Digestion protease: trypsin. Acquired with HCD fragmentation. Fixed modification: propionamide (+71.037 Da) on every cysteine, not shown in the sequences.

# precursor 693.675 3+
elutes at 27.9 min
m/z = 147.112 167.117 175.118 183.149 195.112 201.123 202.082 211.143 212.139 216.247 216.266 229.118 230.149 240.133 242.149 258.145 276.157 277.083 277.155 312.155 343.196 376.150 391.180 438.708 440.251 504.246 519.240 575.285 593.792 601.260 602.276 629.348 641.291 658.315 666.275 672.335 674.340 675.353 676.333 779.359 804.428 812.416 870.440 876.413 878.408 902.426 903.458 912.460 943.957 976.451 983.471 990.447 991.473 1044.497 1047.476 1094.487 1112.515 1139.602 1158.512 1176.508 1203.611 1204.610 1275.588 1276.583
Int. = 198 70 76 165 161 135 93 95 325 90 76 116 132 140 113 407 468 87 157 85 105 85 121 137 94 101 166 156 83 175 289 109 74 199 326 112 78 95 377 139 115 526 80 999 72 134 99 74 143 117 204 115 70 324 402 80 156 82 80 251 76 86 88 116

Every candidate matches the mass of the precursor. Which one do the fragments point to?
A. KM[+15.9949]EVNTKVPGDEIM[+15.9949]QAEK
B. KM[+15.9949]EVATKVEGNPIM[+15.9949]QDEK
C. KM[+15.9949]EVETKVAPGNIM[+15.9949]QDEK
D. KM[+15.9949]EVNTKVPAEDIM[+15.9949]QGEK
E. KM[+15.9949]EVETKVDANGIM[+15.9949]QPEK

B, which is KM[+15.9949]EVATKVEGNPIM[+15.9949]QDEK. Matched b and y ions per candidate: 4 for A, 18 for B, 9 for C, 4 for D and 4 for E.

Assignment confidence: 99%
What each peak is:
y(1): 147.112
PI-CO internal: 183.149
EV-CO internal: 201.123
PI internal: 211.143
b(2)-CH4SO: 212.139
EV internal: 229.118
TK internal: 230.149
y(2)-H2O: 258.145
y(2): 276.157
M[+15.9949]E internal: 277.083
y(3): 391.180
y(7)++: 438.708
b(4)-CH4SO: 440.251
b(4): 504.246
y(4): 519.240
b(5): 575.285
b(11)-NH3++: 593.792
PIM[+15.9949]QD internal: 601.260
y(5)-CH4SO: 602.276
b(6)-H2O: 658.315
y(5): 666.275
b(6): 676.333
y(6): 779.359
b(7): 804.428
y(7)-CH4SO: 812.416
y(7): 876.413
b(16)++: 902.426
y(9)-CH4SO: 983.471
y(8): 990.447
y(9): 1047.476
y(10)-CH4SO: 1112.515
b(11)-CH4SO: 1139.602
y(10)-H2O: 1158.512
y(10): 1176.508
b(11): 1203.611
b(11) isotope: 1204.610
y(11): 1275.588
y(11) isotope: 1276.583